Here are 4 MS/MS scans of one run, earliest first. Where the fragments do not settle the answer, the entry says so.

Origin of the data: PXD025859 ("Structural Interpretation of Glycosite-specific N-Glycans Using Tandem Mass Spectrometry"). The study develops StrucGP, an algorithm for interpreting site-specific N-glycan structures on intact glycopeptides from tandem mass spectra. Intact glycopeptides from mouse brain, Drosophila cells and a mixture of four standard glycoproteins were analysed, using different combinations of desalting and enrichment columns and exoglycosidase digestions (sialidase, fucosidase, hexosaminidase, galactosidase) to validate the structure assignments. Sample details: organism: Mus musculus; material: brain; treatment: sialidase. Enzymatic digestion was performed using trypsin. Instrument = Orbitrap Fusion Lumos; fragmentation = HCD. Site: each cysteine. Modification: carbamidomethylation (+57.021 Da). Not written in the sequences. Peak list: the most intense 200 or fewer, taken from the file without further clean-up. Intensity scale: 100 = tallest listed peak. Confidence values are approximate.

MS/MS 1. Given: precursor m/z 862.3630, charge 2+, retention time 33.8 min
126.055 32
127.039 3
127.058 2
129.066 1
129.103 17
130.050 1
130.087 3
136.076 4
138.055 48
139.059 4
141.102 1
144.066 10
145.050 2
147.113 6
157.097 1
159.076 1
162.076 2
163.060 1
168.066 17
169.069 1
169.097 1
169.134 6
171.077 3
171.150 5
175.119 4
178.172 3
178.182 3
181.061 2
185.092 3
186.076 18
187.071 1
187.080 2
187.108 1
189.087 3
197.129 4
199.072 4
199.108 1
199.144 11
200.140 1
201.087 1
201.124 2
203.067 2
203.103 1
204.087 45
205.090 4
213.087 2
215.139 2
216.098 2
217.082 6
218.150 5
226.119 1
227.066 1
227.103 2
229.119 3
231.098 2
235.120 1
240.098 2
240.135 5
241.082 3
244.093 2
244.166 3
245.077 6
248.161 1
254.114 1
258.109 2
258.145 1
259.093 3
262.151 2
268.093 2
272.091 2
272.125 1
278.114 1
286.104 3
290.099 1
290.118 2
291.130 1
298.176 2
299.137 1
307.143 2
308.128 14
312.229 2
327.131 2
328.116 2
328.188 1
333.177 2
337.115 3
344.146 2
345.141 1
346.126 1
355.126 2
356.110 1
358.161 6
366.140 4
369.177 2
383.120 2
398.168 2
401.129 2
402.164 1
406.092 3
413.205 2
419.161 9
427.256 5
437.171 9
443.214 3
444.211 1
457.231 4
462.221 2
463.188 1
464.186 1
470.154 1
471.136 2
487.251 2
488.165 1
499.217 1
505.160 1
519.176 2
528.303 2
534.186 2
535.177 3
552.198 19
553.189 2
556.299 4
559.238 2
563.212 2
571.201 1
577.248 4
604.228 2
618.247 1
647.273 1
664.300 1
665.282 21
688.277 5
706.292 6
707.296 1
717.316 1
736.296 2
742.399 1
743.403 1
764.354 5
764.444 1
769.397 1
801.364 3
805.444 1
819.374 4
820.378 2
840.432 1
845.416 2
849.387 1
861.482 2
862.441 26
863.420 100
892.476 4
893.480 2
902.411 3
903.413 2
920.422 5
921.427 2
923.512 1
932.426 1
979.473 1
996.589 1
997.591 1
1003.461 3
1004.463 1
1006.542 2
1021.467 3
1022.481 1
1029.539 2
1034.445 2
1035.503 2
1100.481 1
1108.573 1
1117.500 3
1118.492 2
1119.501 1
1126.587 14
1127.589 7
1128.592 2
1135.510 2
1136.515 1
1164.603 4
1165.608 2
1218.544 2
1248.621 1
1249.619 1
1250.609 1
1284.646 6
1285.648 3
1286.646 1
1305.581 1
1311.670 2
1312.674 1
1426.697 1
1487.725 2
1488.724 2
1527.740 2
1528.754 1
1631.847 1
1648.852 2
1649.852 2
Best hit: unassigned
Precursor neutral mass: 1722.711 Da

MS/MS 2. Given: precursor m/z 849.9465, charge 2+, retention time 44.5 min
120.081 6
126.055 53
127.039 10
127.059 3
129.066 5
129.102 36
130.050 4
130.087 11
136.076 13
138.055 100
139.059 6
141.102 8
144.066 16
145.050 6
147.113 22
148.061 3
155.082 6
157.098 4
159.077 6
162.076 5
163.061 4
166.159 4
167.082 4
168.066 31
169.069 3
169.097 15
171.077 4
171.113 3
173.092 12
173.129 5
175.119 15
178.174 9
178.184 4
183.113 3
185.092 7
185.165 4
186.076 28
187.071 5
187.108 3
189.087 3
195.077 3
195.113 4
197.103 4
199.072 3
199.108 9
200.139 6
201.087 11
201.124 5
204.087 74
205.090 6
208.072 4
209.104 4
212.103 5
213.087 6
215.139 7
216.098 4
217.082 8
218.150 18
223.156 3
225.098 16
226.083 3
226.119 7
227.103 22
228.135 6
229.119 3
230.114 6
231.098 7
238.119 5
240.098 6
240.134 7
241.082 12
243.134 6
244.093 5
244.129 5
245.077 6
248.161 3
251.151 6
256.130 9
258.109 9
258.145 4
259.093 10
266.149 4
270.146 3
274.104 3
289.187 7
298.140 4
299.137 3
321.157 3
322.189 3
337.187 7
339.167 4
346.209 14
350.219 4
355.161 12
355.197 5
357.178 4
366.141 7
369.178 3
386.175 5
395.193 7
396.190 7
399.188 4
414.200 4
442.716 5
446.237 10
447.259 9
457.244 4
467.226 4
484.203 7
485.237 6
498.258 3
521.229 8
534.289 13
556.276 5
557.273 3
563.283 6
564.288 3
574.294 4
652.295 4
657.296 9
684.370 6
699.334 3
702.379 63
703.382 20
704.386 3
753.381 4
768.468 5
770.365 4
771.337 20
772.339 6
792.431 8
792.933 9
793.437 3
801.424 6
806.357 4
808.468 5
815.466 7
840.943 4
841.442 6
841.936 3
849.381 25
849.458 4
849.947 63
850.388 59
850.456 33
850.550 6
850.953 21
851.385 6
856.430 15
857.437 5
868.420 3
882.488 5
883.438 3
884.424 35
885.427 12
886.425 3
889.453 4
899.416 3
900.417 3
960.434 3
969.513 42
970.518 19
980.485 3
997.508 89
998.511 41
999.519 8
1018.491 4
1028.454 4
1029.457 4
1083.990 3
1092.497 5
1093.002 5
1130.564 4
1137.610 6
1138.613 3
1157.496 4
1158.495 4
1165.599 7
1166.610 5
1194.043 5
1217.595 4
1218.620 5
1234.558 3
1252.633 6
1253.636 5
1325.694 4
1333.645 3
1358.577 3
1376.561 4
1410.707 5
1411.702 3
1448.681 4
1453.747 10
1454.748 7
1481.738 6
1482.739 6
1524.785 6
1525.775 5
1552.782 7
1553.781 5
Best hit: DGRGAAQ[Deamidated]NIIPASTGAAK
Posterior probability: 90%
Not ruled out: nothing close
Molecular formula: C70H119N23O26 | Calculated mass: 1697.8697 Da | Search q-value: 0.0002 | Precursor neutral mass: 1697.878 Da
Annotation:
- 147.113: y1
- 218.150: y2
- 289.187: y3
- 346.209: y4
- 447.259: y5
- 534.289: y6
- 702.379: y8
- 815.466: y9
- 792.431: y17++
- 386.175: b4
- 657.296: b7
- 771.337: b8
- 884.424: b9
- 442.716: b9++
- 997.508: b10
- 1165.599: b12
- 1252.633: b13
- 1410.707: b15
- 1481.738: b16
- 1552.782: b17
- 129.102: y1-H2O
- 130.087: y1-NH3
- 200.139: y2-H2O
- 201.124: y2-NH3
- 684.370: y8-H2O
- 980.485: b10-NH3
- 574.294: b12-H2O++
- 856.430: a9
- 969.513: a10
- 1137.610: a12
- 1453.747: a16
- 1524.785: a17
- 840.943: prec-H2O++
- 849.947: prec++
- 212.103: TGA-H2O internal
- 230.114: TGA internal
- 238.119: PAS-H2O internal
- 256.130: PAS internal
- 357.178: Q[Deamidated]NI internal
- 414.200: PASTG internal
- 485.237: PASTGA internal
- 703.382: y8 M+1
- 704.386: y8 M+2
- 772.339: b8 M+1
- 792.933: y17++ M+1
- 793.437: y17++ M+2
- 841.442: prec-H2O++ M+1
- 850.456: prec++ M+1
- 850.953: prec++ M+2
- 857.437: a9 M+1
- 885.427: b9 M+1
- 886.425: b9 M+2
- 970.518: a10 M+1
- 998.511: b10 M+1
- 999.519: b10 M+2
- 1138.613: a12 M+1
- 1166.610: b12 M+1
- 1253.636: b13 M+1
- 1411.702: b15 M+1
- 1454.748: a16 M+1
- 1482.739: b16 M+1
- 1553.781: b17 M+1

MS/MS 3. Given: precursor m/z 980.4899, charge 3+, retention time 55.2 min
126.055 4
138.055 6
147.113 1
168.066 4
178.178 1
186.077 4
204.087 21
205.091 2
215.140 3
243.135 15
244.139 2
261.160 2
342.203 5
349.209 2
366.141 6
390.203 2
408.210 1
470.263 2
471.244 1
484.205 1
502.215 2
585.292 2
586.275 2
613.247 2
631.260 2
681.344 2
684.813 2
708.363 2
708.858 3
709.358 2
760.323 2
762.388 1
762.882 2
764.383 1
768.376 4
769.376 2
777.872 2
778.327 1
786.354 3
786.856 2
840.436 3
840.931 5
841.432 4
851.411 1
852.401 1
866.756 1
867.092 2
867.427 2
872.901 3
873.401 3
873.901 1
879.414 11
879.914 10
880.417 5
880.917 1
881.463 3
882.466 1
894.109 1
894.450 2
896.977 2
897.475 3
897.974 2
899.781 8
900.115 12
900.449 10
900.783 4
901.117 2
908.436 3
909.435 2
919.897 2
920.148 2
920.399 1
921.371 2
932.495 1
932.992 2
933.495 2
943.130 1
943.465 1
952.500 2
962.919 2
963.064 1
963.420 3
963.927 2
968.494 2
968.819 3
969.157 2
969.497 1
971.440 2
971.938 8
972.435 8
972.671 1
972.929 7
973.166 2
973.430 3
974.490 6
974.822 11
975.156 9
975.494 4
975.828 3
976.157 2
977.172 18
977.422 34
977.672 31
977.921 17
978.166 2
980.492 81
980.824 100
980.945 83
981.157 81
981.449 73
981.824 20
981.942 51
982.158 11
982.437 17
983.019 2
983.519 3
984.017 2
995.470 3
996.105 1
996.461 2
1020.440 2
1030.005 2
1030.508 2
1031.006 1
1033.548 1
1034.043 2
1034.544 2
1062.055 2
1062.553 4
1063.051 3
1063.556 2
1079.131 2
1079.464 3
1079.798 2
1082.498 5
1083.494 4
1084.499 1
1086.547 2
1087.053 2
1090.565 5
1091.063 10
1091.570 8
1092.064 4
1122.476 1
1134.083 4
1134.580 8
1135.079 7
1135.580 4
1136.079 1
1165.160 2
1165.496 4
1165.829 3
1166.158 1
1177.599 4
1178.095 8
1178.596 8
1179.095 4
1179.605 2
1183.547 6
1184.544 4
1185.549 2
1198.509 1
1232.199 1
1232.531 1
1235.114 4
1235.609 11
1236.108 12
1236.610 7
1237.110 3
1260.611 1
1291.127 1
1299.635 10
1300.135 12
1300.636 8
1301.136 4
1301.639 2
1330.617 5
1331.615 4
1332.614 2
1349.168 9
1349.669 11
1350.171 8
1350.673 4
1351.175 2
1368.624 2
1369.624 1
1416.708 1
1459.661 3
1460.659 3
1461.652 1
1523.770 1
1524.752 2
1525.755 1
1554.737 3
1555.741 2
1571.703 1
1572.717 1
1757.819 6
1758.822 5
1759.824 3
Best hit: IEVQDSSGGTTALRPSASTQ[Deamidated]ALSSSVSSSK
Posterior probability: 70%
Not ruled out: IEVQ[Deamidated]DSSGGTTALRPSASTQALSSSVSSSK - 15%
These differ only in where the modification sits.
Precursor neutral mass: 2938.448 Da
Annotation, assuming the first:
- 147.113: y1
- 408.210: y4
- 681.344: y7
- 768.376: y8
- 881.463: y9
- 952.500: y10
- 1524.752: y16
- 762.882: y16++
- 840.931: y17++
- 897.475: y18++
- 932.992: y19++
- 983.519: y20++
- 1034.043: y21++
- 1062.553: y22++
- 1091.063: y23++
- 1134.580: y24++
- 1178.095: y25++
- 1235.609: y26++
- 1299.635: y27++
- 866.756: y27+++
- 1349.168: y28++
- 899.781: y28+++
- 243.135: b2
- 342.203: b3
- 470.263: b4
- 585.292: b5
- 873.401: b9
- 708.363: b14++
- 1030.005: b21++
- 1086.547: b22++
- 390.203: y4-H2O
- 1291.127: y27-NH3++
- 215.140: a2
- 974.490: prec-H2O+++
- 980.492: prec+++
- 244.139: b2 M+1
- 769.376: y8 M+1
- 841.432: y17++ M+1
- 867.092: y27+++ M+1
- 867.427: y27+++ M+2
- 882.466: y9 M+1
- 897.974: y18++ M+1
- 900.115: y28+++ M+1
- 900.449: y28+++ M+2
- 900.783: y28+++ M+3
- 933.495: y19++ M+1
- 974.822: prec-H2O+++ M+1
- 975.156: prec-H2O+++ M+2
- 975.494: prec-H2O+++ M+3
- 980.824: prec+++ M+1
- 981.157: prec+++ M+2
- 984.017: y20++ M+1
- 1030.508: b21++ M+1
- 1031.006: b21++ M+2
- 1034.544: y21++ M+1
- 1063.051: y22++ M+1
- 1063.556: y22++ M+2
- 1087.053: b22++ M+1
- 1091.570: y23++ M+1
- 1092.064: y23++ M+2
- 1135.079: y24++ M+1
- 1135.580: y24++ M+2
- 1136.079: y24++ M+3
- 1178.596: y25++ M+1
- 1179.095: y25++ M+2
- 1179.605: y25++ M+3
- 1236.108: y26++ M+1
- 1236.610: y26++ M+2
- 1237.110: y26++ M+3
- 1300.135: y27++ M+1
- 1300.636: y27++ M+2
- 1301.136: y27++ M+3
- 1349.669: y28++ M+1
- 1350.171: y28++ M+2
- 1350.673: y28++ M+3
- 1525.755: y16 M+1

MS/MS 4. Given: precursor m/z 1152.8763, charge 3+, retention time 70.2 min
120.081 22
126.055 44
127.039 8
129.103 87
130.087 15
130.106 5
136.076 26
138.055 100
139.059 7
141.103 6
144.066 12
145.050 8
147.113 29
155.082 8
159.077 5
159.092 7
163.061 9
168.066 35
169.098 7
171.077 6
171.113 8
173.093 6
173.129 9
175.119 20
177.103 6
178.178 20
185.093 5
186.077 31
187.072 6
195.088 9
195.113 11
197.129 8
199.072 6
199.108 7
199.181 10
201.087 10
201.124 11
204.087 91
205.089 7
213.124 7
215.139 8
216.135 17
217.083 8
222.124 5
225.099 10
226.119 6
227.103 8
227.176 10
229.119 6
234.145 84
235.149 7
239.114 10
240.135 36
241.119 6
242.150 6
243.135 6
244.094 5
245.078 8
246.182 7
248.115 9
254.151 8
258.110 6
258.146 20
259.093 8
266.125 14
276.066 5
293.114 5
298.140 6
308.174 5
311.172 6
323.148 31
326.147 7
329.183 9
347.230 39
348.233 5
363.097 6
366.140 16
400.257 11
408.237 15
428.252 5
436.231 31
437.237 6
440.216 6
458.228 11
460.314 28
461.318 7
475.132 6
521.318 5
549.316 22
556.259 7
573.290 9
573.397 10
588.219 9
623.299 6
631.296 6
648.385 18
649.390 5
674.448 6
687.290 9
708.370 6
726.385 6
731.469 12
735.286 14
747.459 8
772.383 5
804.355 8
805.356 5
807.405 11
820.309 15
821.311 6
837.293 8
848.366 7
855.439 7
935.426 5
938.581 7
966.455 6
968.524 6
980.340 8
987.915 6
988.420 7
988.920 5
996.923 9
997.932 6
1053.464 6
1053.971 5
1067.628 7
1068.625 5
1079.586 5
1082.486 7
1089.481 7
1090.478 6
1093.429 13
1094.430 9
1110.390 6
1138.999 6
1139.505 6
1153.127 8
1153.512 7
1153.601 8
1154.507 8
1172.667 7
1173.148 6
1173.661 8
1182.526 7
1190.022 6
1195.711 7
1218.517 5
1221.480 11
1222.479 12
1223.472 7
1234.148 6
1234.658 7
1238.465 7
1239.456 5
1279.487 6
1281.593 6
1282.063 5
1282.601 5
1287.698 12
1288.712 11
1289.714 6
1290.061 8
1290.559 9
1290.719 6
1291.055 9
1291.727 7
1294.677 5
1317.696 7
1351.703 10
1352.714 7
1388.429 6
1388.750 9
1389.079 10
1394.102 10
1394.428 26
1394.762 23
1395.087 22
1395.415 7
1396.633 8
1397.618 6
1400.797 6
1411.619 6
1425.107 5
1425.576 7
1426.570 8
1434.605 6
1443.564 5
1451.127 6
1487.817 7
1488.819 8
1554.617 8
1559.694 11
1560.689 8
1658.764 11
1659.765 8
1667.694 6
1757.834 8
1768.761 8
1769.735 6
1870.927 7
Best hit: KEAESCDCLQ[Deamidated]GFQLTHSLGGGTGSGM[Oxidation]GTLLISK
Posterior probability: 35%
Not ruled out: KEAESCDCLQ[Deamidated]GFQLTHSLGGGTGSGM[Oxidation]GTLLLSK - 35%; KEAESCDCLQGFQ[Deamidated]LTHSLGGGTGSGM[Oxidation]GTLLISK - 25%
Precursor neutral mass: 3455.607 Da
Annotation, assuming the first:
- 147.113: y1
- 234.145: y2
- 347.230: y3
- 460.314: y4
- 573.397: y5
- 674.448: y6
- 731.469: y7
- 1079.586: y11
- 1294.677: y14
- 1351.703: y15
- 258.146: b2
- 329.183: b3
- 458.228: b4
- 820.309: b7
- 980.340: b8
- 1093.429: b9
- 1222.479: b10
- 1279.487: b11
- 1426.570: b12
- 1554.617: b13
- 1667.694: b14
- 1768.761: b15
- 996.923: b17++
- 1053.464: b18++
- 1138.999: b21++
- 129.103: y1-H2O
- 130.087: y1-NH3
- 216.135: y2-H2O
- 1287.698: y15-CH4SO
- 1487.817: y17-CH4SO
- 240.135: b2-H2O
- 241.119: b2-NH3
- 311.172: b3-H2O
- 440.216: b4-H2O
- 687.290: b6-H2O
- 987.915: b17-H2O++
- 326.147: THS internal
- 363.097: SCD internal
- 120.081: imm F
- 130.106: y1-H2O M+1
- 235.149: y2 M+1
- 348.233: y3 M+1
- 461.318: y4 M+1
- 821.311: b7 M+1
- 988.420: b17-H2O++ M+1
- 988.920: b17-H2O++ M+2
- 1053.971: b18++ M+1
- 1094.430: b9 M+1
- 1139.505: b21++ M+1
- 1223.472: b10 M+1
- 1288.712: y15-CH4SO M+1
- 1289.714: y15-CH4SO M+2
- 1290.719: y15-CH4SO M+3
- 1352.714: y15 M+1
- 1488.819: y17-CH4SO M+1